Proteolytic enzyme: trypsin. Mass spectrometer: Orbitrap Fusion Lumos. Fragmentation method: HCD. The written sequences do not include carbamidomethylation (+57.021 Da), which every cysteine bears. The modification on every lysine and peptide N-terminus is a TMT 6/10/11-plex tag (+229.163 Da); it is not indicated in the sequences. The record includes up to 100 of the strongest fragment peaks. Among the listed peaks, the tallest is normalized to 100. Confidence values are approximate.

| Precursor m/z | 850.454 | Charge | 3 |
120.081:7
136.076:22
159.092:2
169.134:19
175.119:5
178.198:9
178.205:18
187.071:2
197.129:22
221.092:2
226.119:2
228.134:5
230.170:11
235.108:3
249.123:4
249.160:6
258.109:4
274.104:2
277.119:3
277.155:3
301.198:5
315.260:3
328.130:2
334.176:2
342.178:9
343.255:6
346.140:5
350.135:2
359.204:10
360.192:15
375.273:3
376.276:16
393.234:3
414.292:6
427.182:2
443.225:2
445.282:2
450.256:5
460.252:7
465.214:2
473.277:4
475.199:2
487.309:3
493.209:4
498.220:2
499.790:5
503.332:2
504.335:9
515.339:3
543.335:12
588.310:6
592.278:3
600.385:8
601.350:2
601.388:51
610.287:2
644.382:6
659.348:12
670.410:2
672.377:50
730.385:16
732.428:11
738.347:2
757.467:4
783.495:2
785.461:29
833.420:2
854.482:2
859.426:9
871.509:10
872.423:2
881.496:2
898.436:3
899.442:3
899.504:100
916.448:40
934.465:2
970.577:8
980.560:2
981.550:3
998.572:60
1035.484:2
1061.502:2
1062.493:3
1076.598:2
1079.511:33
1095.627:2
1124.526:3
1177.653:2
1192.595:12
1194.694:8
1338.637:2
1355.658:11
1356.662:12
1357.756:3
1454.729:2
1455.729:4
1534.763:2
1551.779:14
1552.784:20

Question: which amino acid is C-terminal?
R (arginine).

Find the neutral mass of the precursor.
From (m/z − 1.00728) × 3 we get 2548.340 Da.

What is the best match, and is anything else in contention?
LAEELNVPVYLYGEAAQTPSR [99%]

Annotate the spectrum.
* 175.119 = y1
* 359.204 = y3
* 460.252 = y4
* 588.310 = y5
* 659.348 = y6
* 730.385 = y7
* 859.426 = y8
* 916.448 = y9
* 1079.511 = y10
* 1192.595 = y11
* 1355.658 = y12
* 1454.729 = y13
* 1551.779 = y14
* 343.255 = b1
* 414.292 = b2
* 543.335 = b3
* 672.377 = b4
* 785.461 = b5
* 899.504 = b6
* 998.572 = b7
* 1095.627 = b8
* 1194.694 = b9
* 1357.756 = b10
* 342.178 = y3-NH3
* 443.225 = y4-NH3
* 898.436 = y9-H2O
* 1061.502 = y10-H2O
* 1062.493 = y10-NH3
* 1338.637 = y12-NH3
* 1534.763 = y14-NH3
* 881.496 = b6-H2O
* 980.560 = b7-H2O
* 981.550 = b7-NH3
* 315.260 = a1
* 515.339 = a3
* 644.382 = a4
* 757.467 = a5
* 871.509 = a6
* 970.577 = a7
* 169.134 = int VP-CO
* 187.071 = int GE
* 197.129 = int VP
* 221.092 = int YG
* 228.134 = int LN
* 249.160 = int YL-CO
* 258.109 = int GEA
* 277.155 = int YL
* 334.176 = int LYG
* 350.135 = int YGE
* 360.192 = int PVY
* 473.277 = int PVYL
* 136.076 = Imm-Y
* 230.170 = cleaved tag
* 899.442 = y9-H2O isotope
* 1356.662 = y12 isotope
* 1455.729 = y13 isotope
* 1552.784 = y14 isotope